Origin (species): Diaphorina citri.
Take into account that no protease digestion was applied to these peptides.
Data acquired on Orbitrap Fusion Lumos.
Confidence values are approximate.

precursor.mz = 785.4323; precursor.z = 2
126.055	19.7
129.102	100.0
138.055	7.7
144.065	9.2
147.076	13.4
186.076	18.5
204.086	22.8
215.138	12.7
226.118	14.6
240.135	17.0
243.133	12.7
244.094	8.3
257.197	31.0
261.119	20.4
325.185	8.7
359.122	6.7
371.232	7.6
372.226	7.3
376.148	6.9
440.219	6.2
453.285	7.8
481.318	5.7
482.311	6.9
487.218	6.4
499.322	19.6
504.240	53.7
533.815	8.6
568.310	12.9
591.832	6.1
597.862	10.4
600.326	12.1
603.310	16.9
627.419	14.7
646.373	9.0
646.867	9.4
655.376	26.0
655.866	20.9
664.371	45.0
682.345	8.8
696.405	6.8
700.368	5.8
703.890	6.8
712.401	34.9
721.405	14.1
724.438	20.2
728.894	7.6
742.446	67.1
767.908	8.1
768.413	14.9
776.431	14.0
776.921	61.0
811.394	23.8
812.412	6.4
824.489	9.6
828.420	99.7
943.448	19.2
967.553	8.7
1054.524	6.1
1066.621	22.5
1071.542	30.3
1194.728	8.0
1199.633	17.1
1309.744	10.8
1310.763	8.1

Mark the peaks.
147.076 is y1, 215.138 is a2, 226.118 is internal PQ, 243.133 is b2, 244.094 is y2-NH3, 257.197 is internal KK, 261.119 is y2, 325.185 is internal PQV, 359.122 is y3-NH3, 371.232 is b3, 372.226 is internal KKD, 376.148 is y3, 453.285 is internal PQVK, 481.318 is b4-H2O, 487.218 is y4-NH3, 499.322 is b4, 504.240 is y4, 533.815 is b9++, 568.310 is internal PQVKD, 597.862 is b10++, 600.326 is y10++, 603.310 is y5, 627.419 is b5, 646.373 is b11-H2O++, 646.867 is b11-NH3++, 655.376 is b11++, 655.866 is y11-NH3++, 664.371 is y11++, 703.890 is b12-NH3++, 712.401 is b12++, 724.438 is b6-H2O, 728.894 is y12++, 742.446 is b6, 776.431 is p-H2O++, 776.921 is p-NH3++, 811.394 is y7-NH3, 828.420 is y7, 943.448 is y8, 967.553 is b8, 1054.524 is y9-NH3, 1066.621 is b9, 1071.542 is y9, 1194.728 is b10, 1199.633 is y10, 1309.744 is b11

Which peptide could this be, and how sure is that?
LEKKKDPQVKDNQ
P(correct): 99%

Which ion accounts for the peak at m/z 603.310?
The ion y5 accounts for m/z 603.310: the last 5 residues (VKDNQ), charge 1+.

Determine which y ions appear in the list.
y1, y2, y3, y4, y5, y7, y8, y9, y10, y11 and y12.